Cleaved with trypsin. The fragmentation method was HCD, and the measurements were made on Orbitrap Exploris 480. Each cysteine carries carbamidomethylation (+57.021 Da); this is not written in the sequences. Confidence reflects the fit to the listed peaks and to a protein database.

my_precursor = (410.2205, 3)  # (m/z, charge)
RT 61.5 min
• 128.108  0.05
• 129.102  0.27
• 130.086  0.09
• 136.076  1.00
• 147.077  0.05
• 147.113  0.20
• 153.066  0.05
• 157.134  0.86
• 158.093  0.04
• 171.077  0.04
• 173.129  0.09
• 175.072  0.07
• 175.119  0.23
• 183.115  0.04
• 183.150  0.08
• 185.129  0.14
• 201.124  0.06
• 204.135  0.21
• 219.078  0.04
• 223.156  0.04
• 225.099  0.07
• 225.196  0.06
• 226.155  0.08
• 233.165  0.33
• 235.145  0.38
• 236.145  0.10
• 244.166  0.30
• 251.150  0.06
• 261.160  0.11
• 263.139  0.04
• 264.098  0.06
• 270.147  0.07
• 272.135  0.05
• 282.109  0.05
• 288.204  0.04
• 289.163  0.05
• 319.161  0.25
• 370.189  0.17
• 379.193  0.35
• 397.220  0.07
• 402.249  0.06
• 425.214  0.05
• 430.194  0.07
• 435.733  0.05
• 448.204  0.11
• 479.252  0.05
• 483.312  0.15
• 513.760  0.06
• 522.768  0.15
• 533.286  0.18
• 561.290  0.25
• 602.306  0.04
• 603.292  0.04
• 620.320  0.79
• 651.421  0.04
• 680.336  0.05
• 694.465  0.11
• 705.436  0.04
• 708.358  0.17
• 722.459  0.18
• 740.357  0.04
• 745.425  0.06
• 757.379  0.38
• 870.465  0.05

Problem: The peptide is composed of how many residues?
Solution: 11 residues long.

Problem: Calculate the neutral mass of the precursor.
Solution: The calculation (m/z − 1.00728) × 3 returns 1227.640 Da.

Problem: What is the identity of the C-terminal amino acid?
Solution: Arginine, symbol R.

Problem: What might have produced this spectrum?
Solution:
1. ALSSLHSMLNR, probability 0.99

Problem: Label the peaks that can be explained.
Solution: {"int SS-28": 147.077, "a2": 157.134, "y1-17": 158.093, "int LS-28": 173.129, "int SS": 175.072, "y1": 175.119, "int LS-18": 183.115, "b2": 185.129, "int LS": 201.124, "int SM": 219.078, "int LH-28": 223.156, "int HS": 225.099, "a3": 244.166, "int LH": 251.150, "y2-17": 272.135, "y2": 289.163, "y6-18^2": 370.189, "y6^2": 379.193, "y3": 402.249, "int SSLH": 425.214, "y7^2": 435.733, "y8^2": 479.252, "y9-18^2": 513.760, "y9^2": 522.768, "y4": 533.286, "y5-18": 602.306, "y5-17": 603.292, "y5": 620.320, "y6-17": 740.357, "y6": 757.379, "y7": 870.465}

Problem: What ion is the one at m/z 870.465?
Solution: The signal at m/z 870.465 is annotated y7: the last 7 residues (LHSMLNR), charge 1+.